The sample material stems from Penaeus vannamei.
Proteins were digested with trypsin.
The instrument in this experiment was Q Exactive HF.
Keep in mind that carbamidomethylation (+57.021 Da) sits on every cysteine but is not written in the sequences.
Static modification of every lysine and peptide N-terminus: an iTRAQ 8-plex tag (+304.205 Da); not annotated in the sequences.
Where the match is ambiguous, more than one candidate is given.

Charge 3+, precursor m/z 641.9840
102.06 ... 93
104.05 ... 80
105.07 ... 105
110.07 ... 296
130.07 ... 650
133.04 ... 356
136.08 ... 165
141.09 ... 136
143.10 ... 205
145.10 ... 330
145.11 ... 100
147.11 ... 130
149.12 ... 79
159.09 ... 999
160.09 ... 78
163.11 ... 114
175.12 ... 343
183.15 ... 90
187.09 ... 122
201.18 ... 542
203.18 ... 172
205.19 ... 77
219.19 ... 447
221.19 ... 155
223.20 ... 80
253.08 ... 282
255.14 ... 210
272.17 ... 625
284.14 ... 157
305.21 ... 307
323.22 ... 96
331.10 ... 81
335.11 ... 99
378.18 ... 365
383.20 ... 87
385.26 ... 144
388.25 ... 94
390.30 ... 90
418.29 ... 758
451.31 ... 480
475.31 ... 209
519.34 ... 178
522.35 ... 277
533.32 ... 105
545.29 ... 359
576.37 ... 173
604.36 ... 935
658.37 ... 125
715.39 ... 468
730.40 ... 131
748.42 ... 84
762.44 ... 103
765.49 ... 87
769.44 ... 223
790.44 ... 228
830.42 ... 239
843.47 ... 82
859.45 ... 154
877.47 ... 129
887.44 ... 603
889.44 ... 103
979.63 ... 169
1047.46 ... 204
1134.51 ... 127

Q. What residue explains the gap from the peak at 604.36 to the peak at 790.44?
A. The step is 186.08; tryptophan (W) has residue mass 186.08 and matches it.

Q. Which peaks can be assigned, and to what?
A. [(175.12, "y1 +R"), (272.17, "y2 +P"), (385.26, "y3 +I"), (545.29, "y4 +C"), (658.37, "y5 +L"), (715.39, "y6 +G"), (830.42, "y7 +N[+0.9840]"), (887.44, "y8 +G"), (1047.46, "y9 +C"), (1134.51, "y10 +S"), (418.29, "b1 +L"), (475.31, "b2 +G"), (604.36, "b3 +E"), (790.44, "b4 +W"), (877.47, "b5 +S"), (255.14, "y2-NH3"), (859.45, "b5-H2O"), (390.30, "a1"), (576.37, "a3"), (762.44, "a4"), (102.06, "immonium E"), (133.04, "immonium C(cam)"), (159.09, "immonium W"), (305.21, "tag ion")]

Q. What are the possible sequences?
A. LGEWSCGN[+0.9840]GLCIPR 0.99

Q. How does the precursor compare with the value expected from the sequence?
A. Since the calculated m/z is 641.9835, the error works out to +0.8 ppm.

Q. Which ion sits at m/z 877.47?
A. m/z 877.47 is assigned as b5, that is, the first 5 residues (LGEWS), charge 1+.